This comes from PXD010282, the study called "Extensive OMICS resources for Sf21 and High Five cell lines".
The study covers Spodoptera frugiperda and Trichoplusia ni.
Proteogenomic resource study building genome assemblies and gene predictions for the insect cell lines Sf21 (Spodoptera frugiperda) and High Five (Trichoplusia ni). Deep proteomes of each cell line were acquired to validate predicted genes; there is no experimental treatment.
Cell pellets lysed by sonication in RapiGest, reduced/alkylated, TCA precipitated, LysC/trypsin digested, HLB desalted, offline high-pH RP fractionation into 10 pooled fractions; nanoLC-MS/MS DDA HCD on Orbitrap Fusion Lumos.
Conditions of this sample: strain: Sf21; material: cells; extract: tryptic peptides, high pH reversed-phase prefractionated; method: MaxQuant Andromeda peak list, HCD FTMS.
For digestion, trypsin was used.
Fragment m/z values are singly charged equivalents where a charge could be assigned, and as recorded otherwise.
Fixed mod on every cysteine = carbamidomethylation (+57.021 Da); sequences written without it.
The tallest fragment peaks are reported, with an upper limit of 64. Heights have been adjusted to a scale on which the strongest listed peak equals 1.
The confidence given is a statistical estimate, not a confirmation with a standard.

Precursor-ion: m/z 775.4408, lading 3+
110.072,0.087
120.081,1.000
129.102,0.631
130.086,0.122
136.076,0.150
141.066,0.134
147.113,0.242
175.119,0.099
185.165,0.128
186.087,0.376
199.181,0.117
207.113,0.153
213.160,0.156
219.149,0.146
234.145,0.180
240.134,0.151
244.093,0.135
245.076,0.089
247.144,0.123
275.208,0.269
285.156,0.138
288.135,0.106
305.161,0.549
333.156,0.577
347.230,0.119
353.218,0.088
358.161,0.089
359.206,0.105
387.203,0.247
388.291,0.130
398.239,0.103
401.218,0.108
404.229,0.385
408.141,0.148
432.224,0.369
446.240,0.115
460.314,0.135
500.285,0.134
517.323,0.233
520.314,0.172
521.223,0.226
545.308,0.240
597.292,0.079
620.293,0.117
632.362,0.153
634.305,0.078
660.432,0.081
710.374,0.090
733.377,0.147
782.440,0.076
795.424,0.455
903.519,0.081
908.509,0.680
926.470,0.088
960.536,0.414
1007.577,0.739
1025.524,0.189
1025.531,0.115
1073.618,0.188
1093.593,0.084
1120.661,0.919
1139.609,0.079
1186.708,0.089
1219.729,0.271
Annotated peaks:
mz,ion
147.11,y1
234.15,y2
347.23,y3
460.31,y4
660.43,y6
903.52,y8
960.54,y9
1073.62,y10
1186.71,y11
782.44,b8
1025.52,b10
129.10,y1-H2O
130.09,y1-NH3
Proposed sequence: VKEPSAAVNEILLGNESLLLSK
Confidence in the match: probable, 90%
Other contenders: none close
Mods: none; Bond coverage: 11 of 21